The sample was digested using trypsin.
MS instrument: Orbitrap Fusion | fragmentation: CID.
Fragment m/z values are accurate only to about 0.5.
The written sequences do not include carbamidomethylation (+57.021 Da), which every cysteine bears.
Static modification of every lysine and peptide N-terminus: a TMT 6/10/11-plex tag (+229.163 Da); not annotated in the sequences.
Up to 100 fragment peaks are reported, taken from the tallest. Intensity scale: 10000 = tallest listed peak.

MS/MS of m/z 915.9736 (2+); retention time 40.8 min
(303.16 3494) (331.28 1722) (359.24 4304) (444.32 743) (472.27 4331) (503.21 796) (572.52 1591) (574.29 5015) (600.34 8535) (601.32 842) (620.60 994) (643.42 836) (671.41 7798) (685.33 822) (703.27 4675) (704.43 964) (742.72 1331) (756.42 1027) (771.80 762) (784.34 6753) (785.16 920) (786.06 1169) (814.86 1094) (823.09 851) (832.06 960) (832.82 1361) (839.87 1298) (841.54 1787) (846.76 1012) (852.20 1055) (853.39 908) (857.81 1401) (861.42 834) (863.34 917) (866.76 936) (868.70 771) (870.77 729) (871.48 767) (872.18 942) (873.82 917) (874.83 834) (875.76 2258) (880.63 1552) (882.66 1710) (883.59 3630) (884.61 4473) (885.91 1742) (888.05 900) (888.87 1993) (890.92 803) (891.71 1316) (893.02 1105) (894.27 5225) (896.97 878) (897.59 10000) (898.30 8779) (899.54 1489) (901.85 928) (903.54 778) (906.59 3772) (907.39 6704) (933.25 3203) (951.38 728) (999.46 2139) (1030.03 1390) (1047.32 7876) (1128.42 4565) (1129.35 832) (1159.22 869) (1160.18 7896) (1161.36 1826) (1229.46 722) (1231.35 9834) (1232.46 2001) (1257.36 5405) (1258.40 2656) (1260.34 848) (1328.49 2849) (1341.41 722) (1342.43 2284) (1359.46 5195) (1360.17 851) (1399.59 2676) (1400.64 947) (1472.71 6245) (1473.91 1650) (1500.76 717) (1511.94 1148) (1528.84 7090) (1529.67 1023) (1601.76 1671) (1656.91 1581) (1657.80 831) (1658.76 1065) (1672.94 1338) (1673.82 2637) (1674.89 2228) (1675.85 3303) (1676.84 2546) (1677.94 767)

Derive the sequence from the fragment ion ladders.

A neutral mass of 1829.933 Da follows from the precursor at m/z 915.9736 with charge 2+.

In the y series, reading runs from the C-terminus and begins at water plus a proton (19.018):
y2 303.16: +284.14 = possibly F + H, or H + M(+15.99), or Q + R
y4 503.21: +200.05 = possibly A + E, or L/I + S, or T + V
y5 574.29: +71.08 = A
y6 703.27: +128.98 = E
y7 832.06: +128.79 = E
y8 933.25: +101.19 = T
y9 1047.32: +114.07 = N
y10 1160.18: +112.86 = L/I
y11 1231.35: +71.17 = A
y12 1359.46: +128.11 = Q
y13 1472.71: +113.25 = L/I
From: last y ion; to: whole peptide (MH+); difference: 358.23 = E with the terminal +229.16

b ladder from the N-terminus, baseline proton = 1.007:
b1 359.24: +358.23 = E with the terminal +229.16
b2 472.27: +113.03 = L/I
b3 600.34: +128.07 = Q
b4 671.41: +71.07 = A
b5 784.34: +112.93 = L/I
b6 898.30: +113.96 = N
b7 999.46: +101.16 = T
b8 1128.42: +128.96 = E
b9 1257.36: +128.94 = E
b10 1328.49: +71.13 = A
b11 1399.59: +71.10 = A
b12 1528.84: +129.25 = E
b13 1656.91: +128.07 = Q
Going from the last b ion to the whole peptide (MH+ minus water): 156.02 = R

The peptide assignment is ELQALNTEEAAEQR, for which the calculated mass is 1829.932 Da. The mass differences alone cannot distinguish L from I.

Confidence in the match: 99%
Fragment assignments: y2 303.16 | y4 503.21 | y5 574.29 | y6 703.27 | y7 832.06 | y8 933.25 | y9 1047.32 | y10 1160.18 | y11 1231.35 | y12 1359.46 | y13 1472.71 | b1 359.24 | b2 472.27 | b3 600.34 | b4 671.41 | b5 784.34 | b6 898.30 | b7 999.46 | b8 1128.42 | b9 1257.36 | b10 1328.49 | b11 1399.59 | b12 1528.84 | b13 1656.91 | y12-H2O 1341.41 | y12-NH3 1342.43 | a1 331.28 | a2 444.32 | a4 643.42 | a5 756.42 | a9 1229.46 | a12 1500.76 | prec-H2O 2+ 906.59 | b3 isotope 601.32 | y6 isotope 704.43 | b5 isotope 785.16 | b8 isotope 1129.35 | y10 isotope 1161.36 | y11 isotope 1232.46 | b9 isotope 1258.40 | b11 isotope 1400.64 | b12 isotope 1529.67 | b13 isotope 1657.80